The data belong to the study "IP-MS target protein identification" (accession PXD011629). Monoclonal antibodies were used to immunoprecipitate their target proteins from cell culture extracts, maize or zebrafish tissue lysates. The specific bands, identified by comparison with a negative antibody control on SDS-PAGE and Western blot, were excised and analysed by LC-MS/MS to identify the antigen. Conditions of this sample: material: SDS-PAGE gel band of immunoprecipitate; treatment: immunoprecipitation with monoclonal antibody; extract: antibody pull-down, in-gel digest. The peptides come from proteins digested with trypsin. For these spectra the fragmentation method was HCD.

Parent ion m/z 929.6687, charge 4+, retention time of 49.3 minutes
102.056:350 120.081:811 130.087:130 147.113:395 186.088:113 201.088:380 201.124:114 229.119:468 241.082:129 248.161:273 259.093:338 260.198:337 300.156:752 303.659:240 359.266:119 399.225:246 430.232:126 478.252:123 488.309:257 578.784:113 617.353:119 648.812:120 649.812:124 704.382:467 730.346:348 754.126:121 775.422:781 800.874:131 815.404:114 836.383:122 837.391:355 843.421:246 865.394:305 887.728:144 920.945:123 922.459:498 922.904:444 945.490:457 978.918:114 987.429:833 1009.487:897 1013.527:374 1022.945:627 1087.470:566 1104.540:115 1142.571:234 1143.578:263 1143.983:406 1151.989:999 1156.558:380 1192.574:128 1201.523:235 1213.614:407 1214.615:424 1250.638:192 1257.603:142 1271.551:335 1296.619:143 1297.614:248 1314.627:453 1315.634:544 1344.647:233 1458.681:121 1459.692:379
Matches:
- NAEKELTDRNWDQEDEAEEVGTFSM[+15.9949]ASEEVLK (prob. 0.99)
Precursor mass error: -0.6 ppm
Bond coverage: 20 of 31
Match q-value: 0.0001
Source protein: Nuclear pore complex protein Nup50 (NUP50, Q9UKX7)
Residues: 5-36
Species: Homo sapiens
Order not shown by the fragments: N1-A2, E3-Q13
Fragment ions: E immonium 102.056, F immonium 120.081, y1-NH3+ 130.087, y1+ 147.113, b2+ 186.088, internal AE 201.088, internal EV-CO 201.124, internal EV 229.119, internal EE-H2O 241.082, internal EE 259.093, y2+ 260.198, y3+ 359.266, y4+ 488.309, y10++ 578.784, y5+ 617.353, y12-H2O++ 648.812, y6+ 704.382, y7+ 775.422, b13++ 800.874, b14++ 865.394, y8+ 922.459, b15++ 922.904, y9-CH4SO+ 945.490, b16-NH3++ 978.918, b16++ 987.429, y9+ 1009.487, b17++ 1022.945, b18++ 1087.470, b19++ 1151.989, y10+ 1156.558, b20++ 1201.523, y11+ 1257.603, b22-H2O++ 1271.551, y12-H2O+ 1296.619, y12-NH3+ 1297.614, y12+ 1314.627, y12+ isotope 1315.634